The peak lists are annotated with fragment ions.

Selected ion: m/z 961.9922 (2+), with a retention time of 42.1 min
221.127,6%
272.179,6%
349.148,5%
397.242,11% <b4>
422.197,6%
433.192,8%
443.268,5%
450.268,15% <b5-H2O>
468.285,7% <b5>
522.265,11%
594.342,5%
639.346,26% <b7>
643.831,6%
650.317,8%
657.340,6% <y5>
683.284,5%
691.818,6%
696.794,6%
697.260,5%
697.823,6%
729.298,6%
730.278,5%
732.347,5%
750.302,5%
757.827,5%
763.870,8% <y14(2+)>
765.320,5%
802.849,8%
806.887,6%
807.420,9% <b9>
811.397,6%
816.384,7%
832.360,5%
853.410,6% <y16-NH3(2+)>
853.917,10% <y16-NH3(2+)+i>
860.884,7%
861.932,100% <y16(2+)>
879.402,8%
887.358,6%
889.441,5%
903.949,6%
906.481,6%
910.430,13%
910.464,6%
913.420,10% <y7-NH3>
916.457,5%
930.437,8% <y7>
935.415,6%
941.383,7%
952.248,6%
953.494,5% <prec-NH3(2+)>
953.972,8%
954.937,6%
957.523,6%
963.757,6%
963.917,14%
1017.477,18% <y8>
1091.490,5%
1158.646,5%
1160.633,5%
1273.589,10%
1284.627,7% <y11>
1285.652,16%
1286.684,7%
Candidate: TVPVAGNPAVSC(+57.02)LEQQPR (probable)
Modified residues: carbamidomethylation on C12
Molecular formula: C81H135N25O27S
Intensity explained: 43%
Cleavages seen: 8 of 17
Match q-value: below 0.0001
Taxon: Homo sapiens
Neutral mass: 1921.970 Da
Residues whose order the peaks leave open: T1-V2, P3-V4, G6-N7, P8-A9, C12-L13, E14-R18

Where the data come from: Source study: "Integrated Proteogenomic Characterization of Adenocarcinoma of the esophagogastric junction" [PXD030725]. The specimen is from Homo sapiens. The protease used was trypsin. Spectra were acquired on autoflex.